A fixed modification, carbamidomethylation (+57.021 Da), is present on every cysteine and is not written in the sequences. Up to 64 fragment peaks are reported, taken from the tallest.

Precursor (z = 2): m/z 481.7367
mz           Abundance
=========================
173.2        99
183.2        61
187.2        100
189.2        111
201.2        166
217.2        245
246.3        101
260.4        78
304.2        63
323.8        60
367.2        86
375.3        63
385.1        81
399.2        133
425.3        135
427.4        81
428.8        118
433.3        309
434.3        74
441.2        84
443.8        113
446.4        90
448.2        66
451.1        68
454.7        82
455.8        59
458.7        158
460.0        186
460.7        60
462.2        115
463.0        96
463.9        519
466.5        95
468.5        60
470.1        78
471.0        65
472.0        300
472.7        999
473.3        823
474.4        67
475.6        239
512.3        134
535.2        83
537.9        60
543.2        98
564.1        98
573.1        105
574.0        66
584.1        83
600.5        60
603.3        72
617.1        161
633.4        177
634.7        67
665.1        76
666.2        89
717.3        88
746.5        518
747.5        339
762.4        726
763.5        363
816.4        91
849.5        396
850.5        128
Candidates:
#1 LSEEDELK	0.99
Calculated mass: 961.4604 Da; Error: -1.6 ppm; Matched intensity: 33%; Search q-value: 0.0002
Fragment annotation: a2 173.2, b2-H2O 183.2, b2 201.2, y2 260.4, y7^2+ 425.3, b4-H2O 441.2, p-H2O^2+ 472.7, y5 633.4, y6 762.4, y6 isotope 763.5, b7 816.4, y7 849.5, y7 isotope 850.5

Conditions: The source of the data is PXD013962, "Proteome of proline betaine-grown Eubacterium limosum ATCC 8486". This sample is of Eubacterium limosum origin. Experimental condition: strain: ATCC 8486; material: cells; medium: defined medium with 50 mM proline betaine; treatment: growth substrate proline betaine. Proteolysis was carried out with trypsin. Mass spectrometer used: Orbitrap Fusion. Fragment m/z values are accurate only to about 0.5.